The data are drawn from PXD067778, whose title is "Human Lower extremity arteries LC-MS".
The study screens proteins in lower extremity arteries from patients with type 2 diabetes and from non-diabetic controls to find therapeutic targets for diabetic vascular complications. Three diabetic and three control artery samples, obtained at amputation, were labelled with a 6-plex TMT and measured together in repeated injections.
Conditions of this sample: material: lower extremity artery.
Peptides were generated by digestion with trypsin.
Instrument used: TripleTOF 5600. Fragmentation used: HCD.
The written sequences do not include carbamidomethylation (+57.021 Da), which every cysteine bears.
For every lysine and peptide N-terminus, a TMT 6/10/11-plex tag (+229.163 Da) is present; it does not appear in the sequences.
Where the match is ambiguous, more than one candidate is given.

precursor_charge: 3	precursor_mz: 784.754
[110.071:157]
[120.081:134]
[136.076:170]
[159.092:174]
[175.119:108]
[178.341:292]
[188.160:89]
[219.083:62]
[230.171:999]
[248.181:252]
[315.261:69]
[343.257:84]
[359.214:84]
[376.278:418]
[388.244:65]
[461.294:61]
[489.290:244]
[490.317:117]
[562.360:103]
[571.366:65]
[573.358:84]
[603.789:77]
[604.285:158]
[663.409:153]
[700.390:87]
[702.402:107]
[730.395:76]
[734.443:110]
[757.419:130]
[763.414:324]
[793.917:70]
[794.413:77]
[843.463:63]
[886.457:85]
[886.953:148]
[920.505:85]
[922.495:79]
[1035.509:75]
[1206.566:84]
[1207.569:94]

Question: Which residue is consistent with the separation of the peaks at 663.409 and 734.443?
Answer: Gap: 71.034 | Match: alanine (A) | Residue mass: 71.037

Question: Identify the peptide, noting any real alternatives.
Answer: ASTPNGYDNGIIWATWK
ID confidence: 99%
Close rivals: -

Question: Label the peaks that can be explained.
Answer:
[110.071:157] ?
[120.081:134] ?
[136.076:170] imm. Y
[159.092:174] imm. W
[175.119:108] ?
[178.341:292] ?
[188.160:89] ?
[219.083:62] ?
[230.171:999] tag ion
[248.181:252] ?
[315.261:69] ?
[343.257:84] ?
[359.214:84] y4-17^2+
[376.278:418] y1
[388.244:65] b2
[461.294:61] a3
[489.290:244] b3
[490.317:117] ?
[562.360:103] y2
[571.366:65] ?
[573.358:84] ?
[603.789:77] ?
[604.285:158] ?
[663.409:153] y3
[700.390:87] b5
[702.402:107] ?
[730.395:76] ?
[734.443:110] y4
[757.419:130] b6
[763.414:324] ?
[793.917:70] ?
[794.413:77] ?
[843.463:63] ?
[886.457:85] ?
[886.953:148] ?
[920.505:85] ?
[922.495:79] ?
[1035.509:75] b8
[1206.566:84] b10
[1207.569:94] b10 iso1

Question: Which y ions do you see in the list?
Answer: y1, y2, y3 and y4.

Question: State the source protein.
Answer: Fibrinogen gamma chain (FGG, P02679), residues 383 to 399.

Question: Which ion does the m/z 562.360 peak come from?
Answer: The signal at m/z 562.360 is annotated y2: the last 2 residues (WK), charge 1+.

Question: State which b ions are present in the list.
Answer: b2, b3, b5, b6, b8 and b10.